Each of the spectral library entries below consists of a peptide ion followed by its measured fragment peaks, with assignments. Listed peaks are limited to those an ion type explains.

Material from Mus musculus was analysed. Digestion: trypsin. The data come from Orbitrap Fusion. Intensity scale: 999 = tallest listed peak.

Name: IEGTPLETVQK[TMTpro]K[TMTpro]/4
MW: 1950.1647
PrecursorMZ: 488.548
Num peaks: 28
159.077 87 int GT
183.150 845 int PL-CO
211.145 668 int PL
215.140 563 a2
243.135 552 b2
300.156 112 b3
305.215 694 intact tag
340.188 433 int PLE
373.209 91 a4
383.194 154 b4-H2O
401.205 331 b4
441.236 263 int TPLE
442.316 621 y2²⁺
451.322 999 y1
480.246 139 b5-H2O
497.833 396 y3-NH3²⁺
498.257 177 b5
506.346 993 y3²⁺
555.881 303 y4²⁺
561.370 176 int QK[TMTpro]
583.346 90 a6
593.332 133 b6-H2O
606.404 259 y5²⁺
611.342 181 b6
661.922 131 y6-H2O²⁺
670.927 106 y6²⁺
722.375 106 b7-H2O
823.425 105 b8-H2O
Conf.: near certain

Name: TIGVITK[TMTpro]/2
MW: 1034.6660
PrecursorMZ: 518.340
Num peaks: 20
143.118 31 int IG-CO
157.098 28 int GV
171.113 14 int IG
187.145 999 a2
197.129 16 b2-H2O
215.140 377 b2
254.151 38 b3-H2O
270.182 40 int IGV
272.161 488 b3
305.215 38 intact tag
343.235 94 a4
353.220 28 b4-H2O
371.230 55 b4
451.322 288 y1
534.359 16 y2-H2O
552.370 531 y2
647.443 17 y3-H2O
665.454 324 y3
764.523 19 y4
821.544 129 y5
Conf.: near certain